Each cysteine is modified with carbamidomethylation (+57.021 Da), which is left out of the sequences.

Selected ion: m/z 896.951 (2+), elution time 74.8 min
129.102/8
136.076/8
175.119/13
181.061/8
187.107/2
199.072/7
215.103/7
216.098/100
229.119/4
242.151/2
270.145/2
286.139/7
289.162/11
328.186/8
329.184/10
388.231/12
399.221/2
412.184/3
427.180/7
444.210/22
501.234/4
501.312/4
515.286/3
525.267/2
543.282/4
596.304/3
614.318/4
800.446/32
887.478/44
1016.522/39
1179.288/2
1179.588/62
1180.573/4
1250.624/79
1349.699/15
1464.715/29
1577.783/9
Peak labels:
y1 175.119
y2 289.162
y3 388.231
y4 501.312
y7 800.446
y8 887.478
y9 1016.522
y10 1179.588
y11 1250.624
y12 1349.699
y13 1464.715
b2 216.098
b3 329.184
b4 444.210
b5 543.282
b6 614.318
b2-NH3 199.072
b4-NH3 427.180
b5-H2O 525.267
b6-H2O 596.304
a5 515.286
internal DV-CO 187.107
internal DV 215.103
internal ID 229.119
internal QI 242.151
internal DVA 286.139
internal IDV 328.186
Y immonium 136.076
Candidates:
1. SQIDVAYESPMAIVNR (near certain, 99%)
Modified residues: none
Formula: C77H125N21O26S
Calculated mass: 1791.8825 Da
Intensity explained: 93%
From protein: Pantetheine-phosphate adenylyltransferase (coaD, A0ACD4B1J3)
Position in protein: 97-112
Residues the ladder does not order: S1-Q2, P10-A12

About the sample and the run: The sample was obtained from Microbacterium sp. The sample: strain: HG3. Protease used: trypsin. Acquired on Q Exactive HF.